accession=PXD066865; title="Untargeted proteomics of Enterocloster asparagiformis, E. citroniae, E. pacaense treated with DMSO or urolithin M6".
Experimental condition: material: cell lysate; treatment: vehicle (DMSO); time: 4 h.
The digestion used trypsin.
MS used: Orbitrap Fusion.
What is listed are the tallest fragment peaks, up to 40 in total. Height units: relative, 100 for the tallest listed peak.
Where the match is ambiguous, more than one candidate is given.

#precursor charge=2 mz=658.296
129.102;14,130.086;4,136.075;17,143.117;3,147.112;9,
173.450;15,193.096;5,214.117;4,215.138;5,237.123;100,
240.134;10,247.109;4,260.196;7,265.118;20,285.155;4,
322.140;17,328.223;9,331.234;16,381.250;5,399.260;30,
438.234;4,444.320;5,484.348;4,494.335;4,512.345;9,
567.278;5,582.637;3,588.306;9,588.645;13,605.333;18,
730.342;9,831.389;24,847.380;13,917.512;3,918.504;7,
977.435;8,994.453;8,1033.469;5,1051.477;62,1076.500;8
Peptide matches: {"TYGYTYEQYK": "confident"}
Calculated mass: 1314.5768 Da
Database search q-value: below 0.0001
Precursor neutral mass: 1314.577 Da
Ions assigned: 129.102 y1-18; 130.086 y1-17; 136.075 immonium Y; 147.112 y1; 237.123 a2; 247.109 b2-18; 265.118 b2; 322.140 b3; 438.234 y3; 567.278 y4; 730.342 y5; 831.389 y6; 977.435 y7-17; 994.453 y7; 1033.469 y8-18; 1051.477 y8